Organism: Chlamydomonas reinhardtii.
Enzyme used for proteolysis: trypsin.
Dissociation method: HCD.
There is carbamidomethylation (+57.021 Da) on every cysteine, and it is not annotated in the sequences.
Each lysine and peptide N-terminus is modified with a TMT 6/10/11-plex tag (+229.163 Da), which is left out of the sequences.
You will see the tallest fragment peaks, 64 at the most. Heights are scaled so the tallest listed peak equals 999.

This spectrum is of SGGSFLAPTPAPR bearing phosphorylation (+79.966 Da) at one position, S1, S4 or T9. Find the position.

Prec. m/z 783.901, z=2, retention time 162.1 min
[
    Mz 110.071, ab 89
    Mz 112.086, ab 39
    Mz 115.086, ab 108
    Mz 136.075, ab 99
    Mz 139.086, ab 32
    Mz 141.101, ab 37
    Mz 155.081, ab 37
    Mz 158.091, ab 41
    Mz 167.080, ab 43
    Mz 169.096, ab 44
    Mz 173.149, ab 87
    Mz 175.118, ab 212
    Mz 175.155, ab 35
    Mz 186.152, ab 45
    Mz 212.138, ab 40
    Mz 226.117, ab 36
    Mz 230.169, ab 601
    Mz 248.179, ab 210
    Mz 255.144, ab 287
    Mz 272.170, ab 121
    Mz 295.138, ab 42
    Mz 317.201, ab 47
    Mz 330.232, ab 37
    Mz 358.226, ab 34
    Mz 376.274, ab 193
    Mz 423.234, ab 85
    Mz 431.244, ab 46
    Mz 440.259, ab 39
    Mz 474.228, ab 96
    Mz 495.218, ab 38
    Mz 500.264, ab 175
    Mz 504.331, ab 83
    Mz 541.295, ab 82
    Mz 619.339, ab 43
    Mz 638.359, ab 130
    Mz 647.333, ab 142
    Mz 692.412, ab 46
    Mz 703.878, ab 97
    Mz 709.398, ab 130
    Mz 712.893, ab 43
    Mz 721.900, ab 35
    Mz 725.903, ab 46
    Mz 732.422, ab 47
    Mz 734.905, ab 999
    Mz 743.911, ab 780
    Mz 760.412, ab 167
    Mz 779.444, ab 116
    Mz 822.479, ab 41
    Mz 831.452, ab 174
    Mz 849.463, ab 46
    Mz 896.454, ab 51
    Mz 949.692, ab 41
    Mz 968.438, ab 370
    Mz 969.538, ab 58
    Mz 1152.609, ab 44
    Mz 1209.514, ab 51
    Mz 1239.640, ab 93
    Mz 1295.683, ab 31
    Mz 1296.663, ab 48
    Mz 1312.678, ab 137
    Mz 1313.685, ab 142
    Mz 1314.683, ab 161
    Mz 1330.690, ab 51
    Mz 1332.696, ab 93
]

Looking at b1+ at 317.201 and b3+ at 431.244, the match is with S4, not with S1. S4 fits y6+ at 638.359, y7+ at 709.398 and y9+ at 969.538; the alternative, T9, fails to. Result: site S4, SGGS(ph)FLAPTPAPR.

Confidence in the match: very high, 99%
Ions assigned:
175.118: y1+
272.170: y2+
440.259: y4+
638.359: y6+
709.398: y7+
822.479: y8+
969.538: y9+
317.201: b1+
431.244: b3+
158.091: y1-NH3+
255.144: y2-NH3+
423.234: y4-NH3+
1152.609: y12-H3PO4+
500.264: b4-H3PO4+
647.333: b5-H3PO4+
760.412: b6-H3PO4+
831.452: b7-H3PO4+
734.905: p-H3PO4++
112.086: immonium R-NH3
230.169: cleaved tag